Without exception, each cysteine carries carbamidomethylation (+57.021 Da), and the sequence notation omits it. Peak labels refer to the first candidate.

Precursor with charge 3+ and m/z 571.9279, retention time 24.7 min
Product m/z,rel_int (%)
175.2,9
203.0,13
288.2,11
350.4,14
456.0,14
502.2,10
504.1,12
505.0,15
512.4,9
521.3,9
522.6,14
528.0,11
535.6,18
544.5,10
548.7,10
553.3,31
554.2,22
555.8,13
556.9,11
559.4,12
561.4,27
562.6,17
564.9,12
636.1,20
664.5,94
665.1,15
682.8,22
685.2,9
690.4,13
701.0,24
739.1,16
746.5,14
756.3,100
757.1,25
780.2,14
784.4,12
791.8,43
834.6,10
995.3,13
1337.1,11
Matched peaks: [(175.2, "y1+"), (561.4, "y9++"), (682.8, "y11++"), (756.3, "y12++"), (791.8, "y13++"), (203.0, "b2+"), (350.4, "b3+")]
Suggested sequence: MAFNEQEAREGFER (prob. 90%)
Precursor error: +2.4 ppm
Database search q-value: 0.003
Organism: Trichococcus patagoniensis
Precursor neutral mass: 1712.762 Da

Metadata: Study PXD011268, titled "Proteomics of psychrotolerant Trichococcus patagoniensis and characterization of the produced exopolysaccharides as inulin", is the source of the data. In terms of species, the sample is from Trichococcus patagoniensis. Conditions of this sample: strain: DSM 18806T; material: cells; treatment: growth at 30 °C; extract: French press lysate, in-gel tryptic digest; fraction: gel slice a. The proteins underwent trypsin digestion. Setup: LTQ Orbitrap, CID. Fragments were measured at unit resolution, so match them within 0.5 m/z.